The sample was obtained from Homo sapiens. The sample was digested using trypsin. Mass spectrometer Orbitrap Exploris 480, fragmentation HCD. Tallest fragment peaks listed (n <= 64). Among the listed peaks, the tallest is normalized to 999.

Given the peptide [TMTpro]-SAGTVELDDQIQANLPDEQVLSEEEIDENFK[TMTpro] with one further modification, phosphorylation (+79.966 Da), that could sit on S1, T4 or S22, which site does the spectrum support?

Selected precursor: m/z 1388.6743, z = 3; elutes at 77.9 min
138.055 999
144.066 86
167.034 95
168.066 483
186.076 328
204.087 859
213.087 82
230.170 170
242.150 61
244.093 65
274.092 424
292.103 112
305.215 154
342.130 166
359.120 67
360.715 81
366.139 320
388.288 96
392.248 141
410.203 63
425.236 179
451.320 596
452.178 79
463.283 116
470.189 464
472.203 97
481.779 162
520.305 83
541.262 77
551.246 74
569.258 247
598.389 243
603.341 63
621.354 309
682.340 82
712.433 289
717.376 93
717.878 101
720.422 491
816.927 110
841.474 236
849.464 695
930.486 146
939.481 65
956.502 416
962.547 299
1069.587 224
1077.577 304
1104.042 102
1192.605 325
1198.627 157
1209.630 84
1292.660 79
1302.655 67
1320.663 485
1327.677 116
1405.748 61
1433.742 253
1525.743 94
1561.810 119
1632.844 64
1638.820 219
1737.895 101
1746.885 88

Site: S22. Peptide: [TMTpro]-SAGTVELDDQIQANLPDEQVLS[Phospho]EEEIDENFK[TMTpro]. S22, not T4, is consistent with b5 at 720.422, b6 at 849.464 and b10 at 1320.663. The observation of b5 at 720.422, b6 at 849.464 and b10 at 1320.663 is consistent with S22 and inconsistent with S1.

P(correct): 99%
Peak labels:
  451.32 y1
  598.39 y2
  712.43 y3
  841.47 y4
  956.50 y5
  1069.59 y6
  1198.63 y7
  1327.68 y8
  392.25 b1
  463.28 b2
  520.31 b3
  621.35 b4
  720.42 b5
  849.46 b6
  962.55 b7
  1077.58 b8
  1192.61 b9
  1320.66 b10
  1433.74 b11
  1561.81 b12
  1632.84 b13
  1746.89 b14
  939.48 y5-NH3
  1525.74 y10-H3PO4
  1638.82 y11-H3PO4
  1737.90 y12-H3PO4
  1104.04 y16-H3PO4++
  603.34 b4-H2O
  1302.66 b10-H2O
  1292.66 a10
  1405.75 a11
  213.09 int. PD
  242.15 int. QI
  244.09 int. DQ
  342.13 int. PDE
  359.12 int. DDQ
  470.19 int. PDEQ
  472.20 int. LDDQ
  569.26 int. PDEQV
  682.34 int. PDEQVL
  305.22 tag ion